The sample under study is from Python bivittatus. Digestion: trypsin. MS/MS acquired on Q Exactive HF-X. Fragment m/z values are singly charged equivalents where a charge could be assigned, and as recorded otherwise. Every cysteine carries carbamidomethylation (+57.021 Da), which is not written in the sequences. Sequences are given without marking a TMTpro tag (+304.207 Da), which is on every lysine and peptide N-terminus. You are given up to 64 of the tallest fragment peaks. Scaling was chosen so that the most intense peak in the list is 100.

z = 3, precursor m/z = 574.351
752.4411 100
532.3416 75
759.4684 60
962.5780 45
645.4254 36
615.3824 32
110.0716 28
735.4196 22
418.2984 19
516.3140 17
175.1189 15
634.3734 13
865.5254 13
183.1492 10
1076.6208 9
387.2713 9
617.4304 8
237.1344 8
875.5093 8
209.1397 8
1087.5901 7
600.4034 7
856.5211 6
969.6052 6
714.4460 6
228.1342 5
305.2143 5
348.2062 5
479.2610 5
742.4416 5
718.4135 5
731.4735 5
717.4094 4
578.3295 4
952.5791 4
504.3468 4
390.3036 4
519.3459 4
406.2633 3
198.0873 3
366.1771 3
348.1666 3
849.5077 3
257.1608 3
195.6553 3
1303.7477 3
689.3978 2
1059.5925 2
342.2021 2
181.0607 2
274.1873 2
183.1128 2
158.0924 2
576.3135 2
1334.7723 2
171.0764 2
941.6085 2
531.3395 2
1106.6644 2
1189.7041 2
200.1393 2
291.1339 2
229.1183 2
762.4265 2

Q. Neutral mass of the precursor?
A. It is 1720.031 Da, since (m/z − 1.00728) × 3 gives that value.

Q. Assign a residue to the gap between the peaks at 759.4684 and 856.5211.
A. With a residue mass of 97.0528, proline (P) matches the gap of 97.0527.

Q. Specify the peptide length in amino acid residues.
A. A total of 12 residues.

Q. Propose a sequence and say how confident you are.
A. LNINPIHVELVR - almost certain, 99%

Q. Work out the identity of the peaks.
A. 110.0716 = H immonium, 158.0924 = y1-NH3, 175.1189 = y1, 200.1393 = int NI-CO, 209.1397 = int HV-CO, 228.1342 = int NI, 229.1183 = int VE, 237.1344 = int HV, 257.1608 = y2-NH3, 274.1873 = y2, 305.2143 = cleaved tag, 342.2021 = int VEL, 348.1666 = int HVE-H2O, 366.1771 = int HVE, 387.2713 = y3, 390.3036 = a1, 418.2984 = b1, 479.2610 = int IHVE, 504.3468 = a2, 516.3140 = y4, 532.3416 = b2, 576.3135 = int PIHVE, 615.3824 = y5, 617.4304 = a3, 645.4254 = b3, 689.3978 = int PIHVEL, 731.4735 = a4, 735.4196 = y6-NH3, 742.4416 = b4-NH3, 752.4411 = y6, 759.4684 = b4, 856.5211 = b5, 865.5254 = y7, 941.6085 = a6, 952.5791 = b6-NH3, 962.5780 = y8, 969.6052 = b6, 1059.5925 = y9-NH3, 1076.6208 = y9, 1106.6644 = b7, 1189.7041 = y10, 1303.7477 = y11, 1334.7723 = b9

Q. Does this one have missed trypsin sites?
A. None were missed.

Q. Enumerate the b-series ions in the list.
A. b1, b2, b3, b4, b5, b6, b7 and b9.